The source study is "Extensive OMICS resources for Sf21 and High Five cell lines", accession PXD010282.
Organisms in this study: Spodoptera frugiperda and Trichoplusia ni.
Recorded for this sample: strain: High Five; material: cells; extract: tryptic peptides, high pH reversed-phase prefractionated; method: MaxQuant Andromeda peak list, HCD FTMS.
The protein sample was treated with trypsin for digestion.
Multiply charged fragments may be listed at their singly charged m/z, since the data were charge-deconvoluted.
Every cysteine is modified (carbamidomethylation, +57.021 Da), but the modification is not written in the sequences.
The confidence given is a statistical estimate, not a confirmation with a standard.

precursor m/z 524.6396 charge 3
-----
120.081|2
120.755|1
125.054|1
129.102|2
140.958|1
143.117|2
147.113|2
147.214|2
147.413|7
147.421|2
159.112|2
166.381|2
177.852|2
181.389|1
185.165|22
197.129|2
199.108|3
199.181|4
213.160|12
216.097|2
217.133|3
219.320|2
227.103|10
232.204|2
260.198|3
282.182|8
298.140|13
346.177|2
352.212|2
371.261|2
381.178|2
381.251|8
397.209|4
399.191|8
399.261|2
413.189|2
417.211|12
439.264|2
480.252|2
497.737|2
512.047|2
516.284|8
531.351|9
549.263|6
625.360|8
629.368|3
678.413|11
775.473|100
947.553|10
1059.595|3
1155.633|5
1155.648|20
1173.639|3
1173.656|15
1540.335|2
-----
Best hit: VLSVPEATPFTAVLK [99%]
Chemical formula: C74H122N16O21 | Calculated mass: 1570.8970 Da | Intensity explained: 78% | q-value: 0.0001 | Precursor neutral mass: 1570.897 Da | Residues the ladder does not order: V1-L2, S3-V4, P5-E6, A7-T8, P9-F10, T11-V13
Peak labels: 147.11 [y1] | 260.20 [y2] | 531.35 [y5] | 775.47 [y7] | 947.55 [y9] | 1173.66 [y11] | 213.16 [b2] | 399.26 [b4] | 625.36 [b6] | 129.10 [y1-H2O] | 1155.65 [y11-H2O] | 282.18 [b3-H2O] | 381.25 [b4-H2O] | 185.17 [a2] | 197.13 [internal VP] | 199.11 [internal TP] | 227.10 [internal PE] | 298.14 [internal PEA] | 346.18 [internal TPF] | 397.21 [internal VPEA] | 399.19 [internal PEAT] | 417.21 [internal ATPF] | 516.28 [internal PFTAV] | 629.37 [internal PFTAVL] | 120.08 [immonium F]